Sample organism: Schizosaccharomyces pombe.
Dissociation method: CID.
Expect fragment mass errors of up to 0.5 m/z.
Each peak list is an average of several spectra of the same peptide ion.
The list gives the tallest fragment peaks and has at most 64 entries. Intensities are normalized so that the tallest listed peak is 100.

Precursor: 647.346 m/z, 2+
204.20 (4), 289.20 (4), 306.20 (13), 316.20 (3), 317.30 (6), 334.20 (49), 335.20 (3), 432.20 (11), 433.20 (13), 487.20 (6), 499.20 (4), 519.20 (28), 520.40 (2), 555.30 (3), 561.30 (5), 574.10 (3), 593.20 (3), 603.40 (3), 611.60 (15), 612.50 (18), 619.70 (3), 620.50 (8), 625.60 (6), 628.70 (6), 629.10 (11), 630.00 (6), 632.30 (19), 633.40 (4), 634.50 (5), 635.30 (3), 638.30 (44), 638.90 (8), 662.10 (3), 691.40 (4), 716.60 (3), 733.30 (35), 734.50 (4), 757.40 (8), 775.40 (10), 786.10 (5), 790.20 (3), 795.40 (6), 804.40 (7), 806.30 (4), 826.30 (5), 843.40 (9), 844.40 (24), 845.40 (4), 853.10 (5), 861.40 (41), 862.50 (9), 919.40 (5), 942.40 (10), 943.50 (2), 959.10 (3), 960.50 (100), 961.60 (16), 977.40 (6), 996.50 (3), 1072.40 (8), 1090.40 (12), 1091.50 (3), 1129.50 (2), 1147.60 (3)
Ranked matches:
- FWVQTLSDIGK (confidence 99%)
PTMs: none | Chemical formula: C61H92N14O17 | Calculated mass: 1292.6765 Da | Share of listed intensity explained: 70% | Bonds covered: 9 of 10 | Protein's organism: Schizosaccharomyces pombe
Fragment annotation: 204.20 [y2], 306.20 [a2], 316.20 [b2-H2O], 317.30 [y3], 334.20 [b2], 432.20 [y4], 433.20 [b3], 519.20 [y5], 561.30 [b4], 632.30 [y6], 633.40 [y6 isotope], 638.30 [parent-H2O++], 733.30 [y7], 757.40 [b6-H2O], 775.40 [b6], 843.40 [y8-H2O], 844.40 [b7-H2O or y8-NH3], 861.40 [y8], 942.40 [y9-H2O], 960.50 [y9], 961.60 [y9 isotope], 977.40 [b8], 1090.40 [b9], 1091.50 [b9 isotope], 1147.60 [b10]